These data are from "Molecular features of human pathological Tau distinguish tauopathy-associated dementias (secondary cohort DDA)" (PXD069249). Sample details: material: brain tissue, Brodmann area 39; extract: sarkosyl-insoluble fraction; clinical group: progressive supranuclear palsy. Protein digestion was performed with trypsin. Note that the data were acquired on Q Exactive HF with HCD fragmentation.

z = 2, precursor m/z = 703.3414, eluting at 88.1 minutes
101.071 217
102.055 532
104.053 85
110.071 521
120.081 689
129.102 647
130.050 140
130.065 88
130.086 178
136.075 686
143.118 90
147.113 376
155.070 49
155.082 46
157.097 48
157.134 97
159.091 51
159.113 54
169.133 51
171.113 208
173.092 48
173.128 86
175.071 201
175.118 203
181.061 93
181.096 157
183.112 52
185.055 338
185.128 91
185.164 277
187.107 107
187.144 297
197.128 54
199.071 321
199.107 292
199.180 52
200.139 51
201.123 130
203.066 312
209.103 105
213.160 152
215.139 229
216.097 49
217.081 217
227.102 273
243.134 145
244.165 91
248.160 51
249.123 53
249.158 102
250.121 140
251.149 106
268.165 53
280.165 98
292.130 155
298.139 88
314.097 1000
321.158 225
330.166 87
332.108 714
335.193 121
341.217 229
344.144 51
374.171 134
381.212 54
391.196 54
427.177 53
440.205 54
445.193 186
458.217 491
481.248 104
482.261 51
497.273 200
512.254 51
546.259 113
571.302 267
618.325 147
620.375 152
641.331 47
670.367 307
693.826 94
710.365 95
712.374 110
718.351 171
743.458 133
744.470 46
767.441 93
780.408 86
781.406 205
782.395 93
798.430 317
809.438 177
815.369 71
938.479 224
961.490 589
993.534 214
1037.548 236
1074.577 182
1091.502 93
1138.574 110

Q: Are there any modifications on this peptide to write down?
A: No modification to report.

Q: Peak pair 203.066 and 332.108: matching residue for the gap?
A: Gap 129.042: glutamate (E), residue mass 129.043.

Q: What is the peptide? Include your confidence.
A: DSELYQVLHACK - 0.99

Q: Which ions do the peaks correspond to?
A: {"immonium Q": 101.071, "immonium E": 102.055, "immonium H": 110.071, "y1-H2O": 129.102, "y1-NH3": 130.086, "immonium Y": 136.075, "y1": 147.113, "a2": 175.071, "b2-H2O": 185.055, "int. VL-CO": 185.164, "int. SE-H2O": 199.071, "b2": 203.066, "int. HA": 209.103, "int. VL": 213.160, "int. EL-CO": 215.139, "int. SE": 217.081, "int. EL": 243.134, "y2": 250.121, "int. LH": 251.149, "int. YQ": 292.130, "b3-H2O": 314.097, "y3": 321.158, "int. SEL": 330.166, "b3": 332.108, "int. QVL": 341.217, "int. YQV": 391.196, "b4-H2O": 427.177, "y4-H2O": 440.205, "b4": 445.193, "y4": 458.217, "y8^2+": 481.248, "y5": 571.302, "y6": 670.367, "y7-NH3": 781.406, "y7": 798.430, "y8": 961.490, "y9": 1074.577}

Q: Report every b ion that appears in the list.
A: b2, b3 and b4.